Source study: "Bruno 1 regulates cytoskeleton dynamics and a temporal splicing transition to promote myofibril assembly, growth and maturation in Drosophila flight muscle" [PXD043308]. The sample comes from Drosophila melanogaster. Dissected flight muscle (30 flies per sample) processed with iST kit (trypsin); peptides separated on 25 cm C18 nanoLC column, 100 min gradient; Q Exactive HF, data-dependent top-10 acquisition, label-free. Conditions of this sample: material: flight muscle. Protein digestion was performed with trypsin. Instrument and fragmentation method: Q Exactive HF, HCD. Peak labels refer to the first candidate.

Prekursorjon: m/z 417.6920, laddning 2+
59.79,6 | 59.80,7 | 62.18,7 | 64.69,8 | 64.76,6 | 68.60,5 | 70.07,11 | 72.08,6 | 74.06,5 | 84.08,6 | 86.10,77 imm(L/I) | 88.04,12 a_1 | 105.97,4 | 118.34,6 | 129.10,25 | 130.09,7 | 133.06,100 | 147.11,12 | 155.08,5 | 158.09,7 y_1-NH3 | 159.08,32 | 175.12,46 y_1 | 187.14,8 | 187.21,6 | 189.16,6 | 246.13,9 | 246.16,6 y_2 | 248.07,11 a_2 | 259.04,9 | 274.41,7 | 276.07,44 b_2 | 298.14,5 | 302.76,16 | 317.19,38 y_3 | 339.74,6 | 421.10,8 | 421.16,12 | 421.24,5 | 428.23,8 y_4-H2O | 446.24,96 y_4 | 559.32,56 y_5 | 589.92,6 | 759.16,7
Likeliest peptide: DC[Carbamidomethyl]IEAAR 99%
Modified residues: carbamidomethylation on C2
Formula: C32H55N11O13S
Mass error: -0.8 ppm
Cleavages seen: 5 of 6
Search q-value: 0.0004
Protein match: Drosophila dodeca-satellite protein 1 (Dp1, Q9U982)
Location: 869-875
Measured neutral mass: 833.369 Da
Order not shown by the fragments: D1-C2